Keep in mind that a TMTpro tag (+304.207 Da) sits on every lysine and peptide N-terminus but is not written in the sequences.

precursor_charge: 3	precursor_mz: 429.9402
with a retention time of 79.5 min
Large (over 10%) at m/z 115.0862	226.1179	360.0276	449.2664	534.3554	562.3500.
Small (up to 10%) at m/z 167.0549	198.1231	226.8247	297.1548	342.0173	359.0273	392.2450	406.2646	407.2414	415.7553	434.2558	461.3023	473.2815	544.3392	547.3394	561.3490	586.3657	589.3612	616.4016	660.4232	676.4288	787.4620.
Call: GVAGLINAIR, probable, 90%
Mods: only the fixed ones
Molecular formula: C51[13C]7H103N15[15N]2O15
Monoisotopic mass: 1286.7995 Da
Error: -0.6 ppm
Matched intensity: 2%
Cleavages seen: 4 of 9
Neutral mass: 1286.799 Da
Peak annotations:
589.3612: b4
473.2815: y4
586.3657: y5
461.3023: b2

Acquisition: Proteins were cut into peptides with trypsin. These spectra were measured on Orbitrap Fusion Lumos.